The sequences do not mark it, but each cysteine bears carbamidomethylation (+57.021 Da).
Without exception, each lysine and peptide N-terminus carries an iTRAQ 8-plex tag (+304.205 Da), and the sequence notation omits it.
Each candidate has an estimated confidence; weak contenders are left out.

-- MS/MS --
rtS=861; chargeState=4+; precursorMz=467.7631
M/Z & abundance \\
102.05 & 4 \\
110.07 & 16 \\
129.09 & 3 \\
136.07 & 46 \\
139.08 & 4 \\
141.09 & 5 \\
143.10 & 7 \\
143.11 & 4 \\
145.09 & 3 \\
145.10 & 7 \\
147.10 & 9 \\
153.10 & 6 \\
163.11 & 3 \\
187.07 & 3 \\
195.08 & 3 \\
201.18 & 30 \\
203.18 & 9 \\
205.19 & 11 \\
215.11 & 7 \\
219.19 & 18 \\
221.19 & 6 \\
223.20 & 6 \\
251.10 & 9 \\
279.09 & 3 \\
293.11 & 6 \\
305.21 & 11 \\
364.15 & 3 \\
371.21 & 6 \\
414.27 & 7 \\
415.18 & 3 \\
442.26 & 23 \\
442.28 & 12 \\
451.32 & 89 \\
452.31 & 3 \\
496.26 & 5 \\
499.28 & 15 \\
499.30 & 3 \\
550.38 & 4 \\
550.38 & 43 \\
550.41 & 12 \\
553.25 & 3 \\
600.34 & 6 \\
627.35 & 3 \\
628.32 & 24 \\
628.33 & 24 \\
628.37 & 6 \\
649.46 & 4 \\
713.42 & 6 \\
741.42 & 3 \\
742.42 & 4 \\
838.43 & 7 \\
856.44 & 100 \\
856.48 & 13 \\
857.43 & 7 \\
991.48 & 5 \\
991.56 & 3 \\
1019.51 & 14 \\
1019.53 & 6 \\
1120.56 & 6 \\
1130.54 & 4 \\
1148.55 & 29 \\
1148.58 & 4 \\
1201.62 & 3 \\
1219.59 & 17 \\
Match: HGEIDYEAVVK (confident, 99%)
Calculated mass: 1867.0301 Da; Precursor mass error: -3.6 ppm; Intensity explained: 52%; Observed mass: 1867.023 Da; Residues whose order the peaks leave open: G2-E3
Interpreted peaks: 293.11 = internal YE; 305.21 = whole tag; 364.15 = internal YEA; 371.21 = b4^2; 414.27 = a1; 415.18 = internal GEID; 442.26 = b1; 451.32 = y1; 550.38 = y2; 600.34 = a3; 628.33 = b3; 649.46 = y3; 713.42 = a4; 741.42 = b4; 838.43 = b5-H2O; 856.44 = b5; 1019.51 = b6; 1130.54 = b7-H2O; 1148.55 = b7; 1219.59 = b8

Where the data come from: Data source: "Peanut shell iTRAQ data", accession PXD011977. Source organism: Arachis hypogaea. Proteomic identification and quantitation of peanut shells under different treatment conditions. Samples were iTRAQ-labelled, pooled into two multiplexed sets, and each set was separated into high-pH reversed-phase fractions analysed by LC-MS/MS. Experimental condition: run type: fraction series; material: shell; extract: high-pH reversed-phase peptide fraction; itraq channels: mixed treatment conditions. Enzymatic digestion was performed using trypsin. The instrument in this experiment was TripleTOF 5600.